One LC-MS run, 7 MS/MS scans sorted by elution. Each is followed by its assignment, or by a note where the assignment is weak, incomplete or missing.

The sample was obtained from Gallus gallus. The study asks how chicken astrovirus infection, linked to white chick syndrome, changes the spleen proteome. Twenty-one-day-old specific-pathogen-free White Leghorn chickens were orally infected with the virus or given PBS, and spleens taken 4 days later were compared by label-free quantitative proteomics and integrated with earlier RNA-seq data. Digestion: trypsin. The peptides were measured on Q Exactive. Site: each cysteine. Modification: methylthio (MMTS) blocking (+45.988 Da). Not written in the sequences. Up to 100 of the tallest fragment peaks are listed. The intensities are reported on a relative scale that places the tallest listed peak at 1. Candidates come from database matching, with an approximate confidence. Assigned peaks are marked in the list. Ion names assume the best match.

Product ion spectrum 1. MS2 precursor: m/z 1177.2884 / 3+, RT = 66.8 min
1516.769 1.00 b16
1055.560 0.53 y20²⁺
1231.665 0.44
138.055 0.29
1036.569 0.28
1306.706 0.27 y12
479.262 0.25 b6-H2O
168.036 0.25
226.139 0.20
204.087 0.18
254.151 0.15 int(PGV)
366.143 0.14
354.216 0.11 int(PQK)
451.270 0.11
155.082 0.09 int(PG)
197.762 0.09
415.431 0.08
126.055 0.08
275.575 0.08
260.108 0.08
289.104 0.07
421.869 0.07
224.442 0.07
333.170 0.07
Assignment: AATPGVPNAATDPQKPPPTPQSVPSAVTEPKPQPR via the M+1 peak (prob. 0.60)

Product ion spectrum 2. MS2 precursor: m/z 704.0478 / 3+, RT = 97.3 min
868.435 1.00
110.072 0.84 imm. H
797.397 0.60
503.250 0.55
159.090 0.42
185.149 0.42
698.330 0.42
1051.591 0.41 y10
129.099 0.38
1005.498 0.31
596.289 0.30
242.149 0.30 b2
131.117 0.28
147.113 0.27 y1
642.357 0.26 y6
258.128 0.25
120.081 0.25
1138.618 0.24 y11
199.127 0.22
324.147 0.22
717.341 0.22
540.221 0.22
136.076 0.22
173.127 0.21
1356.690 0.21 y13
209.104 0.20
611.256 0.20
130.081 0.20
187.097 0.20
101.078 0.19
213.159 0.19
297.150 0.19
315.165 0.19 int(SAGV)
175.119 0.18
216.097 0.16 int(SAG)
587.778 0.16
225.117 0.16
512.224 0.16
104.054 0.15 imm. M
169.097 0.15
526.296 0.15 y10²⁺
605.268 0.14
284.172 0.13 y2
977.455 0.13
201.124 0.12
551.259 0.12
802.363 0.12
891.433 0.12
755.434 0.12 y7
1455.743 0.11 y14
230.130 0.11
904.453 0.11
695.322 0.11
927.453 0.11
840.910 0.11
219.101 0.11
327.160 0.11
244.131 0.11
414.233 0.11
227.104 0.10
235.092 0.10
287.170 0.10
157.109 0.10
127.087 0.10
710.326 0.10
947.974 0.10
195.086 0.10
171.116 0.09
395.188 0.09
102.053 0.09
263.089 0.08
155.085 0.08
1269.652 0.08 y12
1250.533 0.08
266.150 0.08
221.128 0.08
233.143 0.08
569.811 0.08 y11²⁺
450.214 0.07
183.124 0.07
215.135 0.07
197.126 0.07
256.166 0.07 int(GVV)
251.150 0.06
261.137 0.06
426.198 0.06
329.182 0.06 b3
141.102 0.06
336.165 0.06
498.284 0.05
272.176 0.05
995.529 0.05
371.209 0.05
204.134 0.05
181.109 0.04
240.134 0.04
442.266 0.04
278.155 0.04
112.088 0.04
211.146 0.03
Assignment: LQSAGVVVSMSPAQLGSTIHK (prob. 0.99)
Elemental formula: C91H156N26O29S; Matched intensity: 23%; Bonds covered: 11 of 20; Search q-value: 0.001; Protein's organism: Gallus gallus

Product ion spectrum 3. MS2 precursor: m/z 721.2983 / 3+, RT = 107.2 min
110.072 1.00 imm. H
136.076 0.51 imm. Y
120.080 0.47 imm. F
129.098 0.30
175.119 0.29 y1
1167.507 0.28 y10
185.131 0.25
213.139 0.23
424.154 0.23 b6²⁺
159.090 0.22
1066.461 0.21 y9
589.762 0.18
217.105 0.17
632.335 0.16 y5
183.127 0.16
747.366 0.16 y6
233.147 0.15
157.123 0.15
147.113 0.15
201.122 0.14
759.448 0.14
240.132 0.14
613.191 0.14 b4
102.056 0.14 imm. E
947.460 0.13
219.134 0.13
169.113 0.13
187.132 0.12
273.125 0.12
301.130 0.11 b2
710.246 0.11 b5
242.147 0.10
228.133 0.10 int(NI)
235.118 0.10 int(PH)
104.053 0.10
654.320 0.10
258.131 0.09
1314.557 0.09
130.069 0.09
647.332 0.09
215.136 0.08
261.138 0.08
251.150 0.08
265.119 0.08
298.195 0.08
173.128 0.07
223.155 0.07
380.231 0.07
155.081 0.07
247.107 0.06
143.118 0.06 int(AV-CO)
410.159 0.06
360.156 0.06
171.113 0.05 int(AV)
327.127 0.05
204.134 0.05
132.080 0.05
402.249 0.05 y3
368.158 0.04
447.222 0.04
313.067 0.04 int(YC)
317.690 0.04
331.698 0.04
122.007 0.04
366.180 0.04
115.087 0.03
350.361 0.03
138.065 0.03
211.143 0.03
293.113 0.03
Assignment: HYCYPHFTCAVDTENIR via the M+1 peak (prob. 0.99)
Elemental formula: C93H133N25O27S4; Matched intensity: 45%; Bonds covered: 10 of 16; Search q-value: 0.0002

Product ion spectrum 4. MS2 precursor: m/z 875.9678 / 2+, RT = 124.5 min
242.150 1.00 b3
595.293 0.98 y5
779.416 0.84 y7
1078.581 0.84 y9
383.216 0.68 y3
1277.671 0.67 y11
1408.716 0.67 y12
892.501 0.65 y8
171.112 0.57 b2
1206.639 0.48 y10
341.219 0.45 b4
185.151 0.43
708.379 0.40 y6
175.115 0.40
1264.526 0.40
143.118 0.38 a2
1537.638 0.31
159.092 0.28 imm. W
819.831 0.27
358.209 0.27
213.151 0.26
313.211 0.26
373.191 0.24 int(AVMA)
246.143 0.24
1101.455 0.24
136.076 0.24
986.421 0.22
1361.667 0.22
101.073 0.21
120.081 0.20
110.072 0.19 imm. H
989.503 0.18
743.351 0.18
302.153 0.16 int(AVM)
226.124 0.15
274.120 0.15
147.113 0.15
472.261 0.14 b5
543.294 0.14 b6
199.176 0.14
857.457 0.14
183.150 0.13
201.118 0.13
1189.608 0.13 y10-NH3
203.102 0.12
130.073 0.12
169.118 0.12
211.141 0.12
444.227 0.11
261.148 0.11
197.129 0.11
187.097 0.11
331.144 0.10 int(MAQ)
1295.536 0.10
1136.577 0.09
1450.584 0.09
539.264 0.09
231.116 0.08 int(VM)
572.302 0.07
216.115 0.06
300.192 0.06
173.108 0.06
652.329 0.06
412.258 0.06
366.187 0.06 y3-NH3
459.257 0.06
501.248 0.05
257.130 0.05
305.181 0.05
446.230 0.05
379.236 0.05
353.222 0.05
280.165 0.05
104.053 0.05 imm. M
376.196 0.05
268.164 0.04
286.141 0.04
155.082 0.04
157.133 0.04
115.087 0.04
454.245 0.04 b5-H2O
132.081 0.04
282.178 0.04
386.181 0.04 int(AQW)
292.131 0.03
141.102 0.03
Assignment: AVAVMAQWLALPDHAR via the M+2 peak (prob. 0.99)
Elemental formula: C79H125N23O20S; Matched intensity: 56%; Bonds covered: 11 of 15; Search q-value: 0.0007; Protein's organism: Gallus gallus

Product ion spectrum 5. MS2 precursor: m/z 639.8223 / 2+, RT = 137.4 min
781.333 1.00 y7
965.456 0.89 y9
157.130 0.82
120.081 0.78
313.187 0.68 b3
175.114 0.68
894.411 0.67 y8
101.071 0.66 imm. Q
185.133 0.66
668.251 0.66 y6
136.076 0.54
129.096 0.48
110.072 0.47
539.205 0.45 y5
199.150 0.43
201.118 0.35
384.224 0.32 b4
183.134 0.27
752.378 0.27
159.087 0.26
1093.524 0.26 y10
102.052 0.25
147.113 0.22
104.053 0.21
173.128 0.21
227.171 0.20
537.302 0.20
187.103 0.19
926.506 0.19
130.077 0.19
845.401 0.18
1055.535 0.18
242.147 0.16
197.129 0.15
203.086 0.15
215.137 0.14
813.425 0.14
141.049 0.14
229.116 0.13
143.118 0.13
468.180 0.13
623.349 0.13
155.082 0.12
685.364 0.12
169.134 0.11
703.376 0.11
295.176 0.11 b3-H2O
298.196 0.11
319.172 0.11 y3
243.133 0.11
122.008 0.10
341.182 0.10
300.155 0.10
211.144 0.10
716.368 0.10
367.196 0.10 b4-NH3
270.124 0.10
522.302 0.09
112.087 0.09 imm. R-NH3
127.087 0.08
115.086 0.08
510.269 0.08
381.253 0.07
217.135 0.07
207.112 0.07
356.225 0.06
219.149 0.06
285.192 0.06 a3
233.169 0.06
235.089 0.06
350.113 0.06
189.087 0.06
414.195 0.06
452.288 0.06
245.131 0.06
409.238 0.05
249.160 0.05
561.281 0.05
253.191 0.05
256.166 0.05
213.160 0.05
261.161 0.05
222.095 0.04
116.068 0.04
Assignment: ALQALLEACSGR via the M+1 peak (prob. 0.99)
Elemental formula: C52H92N16O17S2; Matched intensity: 33%; Bonds covered: 7 of 11; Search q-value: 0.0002; Protein's organism: Gallus gallus

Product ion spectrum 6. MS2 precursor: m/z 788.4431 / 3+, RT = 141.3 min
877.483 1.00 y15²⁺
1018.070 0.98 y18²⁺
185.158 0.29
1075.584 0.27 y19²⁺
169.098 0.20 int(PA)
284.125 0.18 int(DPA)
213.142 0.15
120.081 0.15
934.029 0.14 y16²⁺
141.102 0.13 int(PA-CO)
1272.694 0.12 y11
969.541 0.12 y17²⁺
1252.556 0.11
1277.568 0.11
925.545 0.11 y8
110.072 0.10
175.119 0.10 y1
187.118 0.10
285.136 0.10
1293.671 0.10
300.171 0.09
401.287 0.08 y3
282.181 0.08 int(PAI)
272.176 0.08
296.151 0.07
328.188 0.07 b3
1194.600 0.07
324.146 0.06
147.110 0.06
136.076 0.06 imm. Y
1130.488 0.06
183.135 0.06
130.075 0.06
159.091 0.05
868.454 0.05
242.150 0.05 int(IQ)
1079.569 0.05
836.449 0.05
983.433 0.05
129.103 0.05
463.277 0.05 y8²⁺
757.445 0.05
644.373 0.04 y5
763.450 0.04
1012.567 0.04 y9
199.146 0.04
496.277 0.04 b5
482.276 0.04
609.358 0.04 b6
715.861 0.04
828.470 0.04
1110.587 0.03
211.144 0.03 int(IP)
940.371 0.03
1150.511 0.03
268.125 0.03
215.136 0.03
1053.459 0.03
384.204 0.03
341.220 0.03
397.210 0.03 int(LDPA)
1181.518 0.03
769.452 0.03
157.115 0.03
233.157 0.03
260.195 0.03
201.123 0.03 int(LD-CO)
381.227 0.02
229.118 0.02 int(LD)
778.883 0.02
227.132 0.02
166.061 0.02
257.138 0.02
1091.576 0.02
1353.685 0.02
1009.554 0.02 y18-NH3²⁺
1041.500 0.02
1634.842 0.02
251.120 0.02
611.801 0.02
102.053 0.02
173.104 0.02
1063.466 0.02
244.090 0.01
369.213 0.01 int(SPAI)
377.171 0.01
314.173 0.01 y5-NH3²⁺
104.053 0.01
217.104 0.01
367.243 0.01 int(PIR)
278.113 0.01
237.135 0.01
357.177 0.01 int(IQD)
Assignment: VLDPAIPIRDPYSPAIQDLLR via the M+1 peak (prob. 0.99)
Elemental formula: C108H176N28O31; Matched intensity: 57%; Bonds covered: 11 of 20; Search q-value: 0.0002

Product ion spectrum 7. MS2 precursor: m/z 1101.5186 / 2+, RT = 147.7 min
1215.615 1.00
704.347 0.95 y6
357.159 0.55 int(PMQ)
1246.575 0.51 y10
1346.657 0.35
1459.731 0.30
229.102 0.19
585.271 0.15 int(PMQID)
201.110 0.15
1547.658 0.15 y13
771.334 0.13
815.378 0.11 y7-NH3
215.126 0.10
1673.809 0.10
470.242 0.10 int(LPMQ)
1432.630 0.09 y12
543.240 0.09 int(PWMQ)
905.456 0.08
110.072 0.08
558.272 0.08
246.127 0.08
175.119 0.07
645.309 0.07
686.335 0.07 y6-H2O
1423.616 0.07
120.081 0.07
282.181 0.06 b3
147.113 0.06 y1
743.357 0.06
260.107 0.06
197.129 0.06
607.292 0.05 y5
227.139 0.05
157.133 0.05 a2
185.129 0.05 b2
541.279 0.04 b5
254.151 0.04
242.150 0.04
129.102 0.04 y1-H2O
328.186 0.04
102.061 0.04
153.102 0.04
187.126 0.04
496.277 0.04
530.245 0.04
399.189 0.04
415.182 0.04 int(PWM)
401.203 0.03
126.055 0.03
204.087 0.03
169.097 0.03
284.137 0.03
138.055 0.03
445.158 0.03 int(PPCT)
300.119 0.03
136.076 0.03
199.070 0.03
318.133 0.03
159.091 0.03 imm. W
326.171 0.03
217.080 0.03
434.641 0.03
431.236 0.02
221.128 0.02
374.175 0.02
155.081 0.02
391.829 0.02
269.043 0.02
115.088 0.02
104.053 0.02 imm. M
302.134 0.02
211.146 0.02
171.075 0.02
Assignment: ALPMQIDGEPWMQPPCTIK via the M+1 peak (prob. 0.99)
Elemental formula: C97H153N23O27S4; Matched intensity: 44%; Bonds covered: 9 of 18; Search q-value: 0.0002; Protein's organism: Gallus gallus